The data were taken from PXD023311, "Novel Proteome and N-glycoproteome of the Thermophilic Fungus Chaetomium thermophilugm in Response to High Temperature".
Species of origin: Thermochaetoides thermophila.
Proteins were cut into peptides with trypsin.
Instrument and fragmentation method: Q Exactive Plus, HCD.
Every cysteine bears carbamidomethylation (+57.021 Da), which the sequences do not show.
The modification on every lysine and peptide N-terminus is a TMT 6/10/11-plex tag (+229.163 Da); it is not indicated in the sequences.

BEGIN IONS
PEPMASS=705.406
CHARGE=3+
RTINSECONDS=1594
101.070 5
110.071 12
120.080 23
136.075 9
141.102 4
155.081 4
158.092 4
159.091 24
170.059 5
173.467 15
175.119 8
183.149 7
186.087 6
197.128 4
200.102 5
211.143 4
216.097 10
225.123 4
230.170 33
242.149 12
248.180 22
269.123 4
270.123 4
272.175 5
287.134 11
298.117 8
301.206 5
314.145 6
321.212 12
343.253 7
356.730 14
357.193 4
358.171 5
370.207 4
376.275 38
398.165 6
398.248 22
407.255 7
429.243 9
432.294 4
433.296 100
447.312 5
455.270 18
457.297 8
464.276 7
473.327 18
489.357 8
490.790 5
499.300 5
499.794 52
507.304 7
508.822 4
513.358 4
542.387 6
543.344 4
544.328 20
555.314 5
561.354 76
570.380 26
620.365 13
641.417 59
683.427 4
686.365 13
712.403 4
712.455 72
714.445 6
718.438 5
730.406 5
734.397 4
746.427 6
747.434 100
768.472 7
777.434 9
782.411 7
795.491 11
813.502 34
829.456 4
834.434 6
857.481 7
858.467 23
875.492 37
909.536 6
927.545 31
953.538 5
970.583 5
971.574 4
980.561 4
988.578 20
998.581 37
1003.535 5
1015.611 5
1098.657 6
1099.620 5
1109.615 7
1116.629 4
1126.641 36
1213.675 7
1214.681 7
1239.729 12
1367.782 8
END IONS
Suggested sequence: INLAATNAQLQWQGK (99%)
Mods: only the fixed ones
Formula: C89[13C]8H158N24[15N]2O26
Monoisotopic mass: 2113.2050 Da
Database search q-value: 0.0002
Protein match: Signal recognition particle subunit SRP72 (CTHT_0028810, G0S7U1)
Protein's organism: Chaetomium thermophilum
Observed mass: 2113.196 Da
Interpreted peaks: {"376.275": "y1", "433.296": "y2", "561.354": "y3", "747.434": "y4", "875.492": "y5", "988.578": "y6", "1116.629": "y7", "829.456": "y13^2", "343.253": "b1", "457.297": "b2", "570.380": "b3", "641.417": "b4", "712.455": "b5", "813.502": "b6", "927.545": "b7", "998.581": "b8", "1126.641": "b9", "1239.729": "b10", "1367.782": "b11", "543.344": "y3-H2O", "544.328": "y3-NH3", "730.406": "y4-NH3", "858.467": "y5-NH3", "795.491": "b6-H2O", "909.536": "b7-H2O", "1109.615": "b9-NH3", "542.387": "a3", "970.583": "a8", "158.092": "internal-NA-CO", "186.087": "internal-NA", "200.102": "internal-AQ", "216.097": "internal-TN", "242.149": "internal-QL", "269.123": "internal-ATN-H2O", "287.134": "internal-ATN", "314.145": "internal-NAQ", "358.171": "internal-AATN", "370.207": "internal-QLQ", "101.070": "Q immonium", "159.091": "W immonium", "230.170": "cleaved tag"}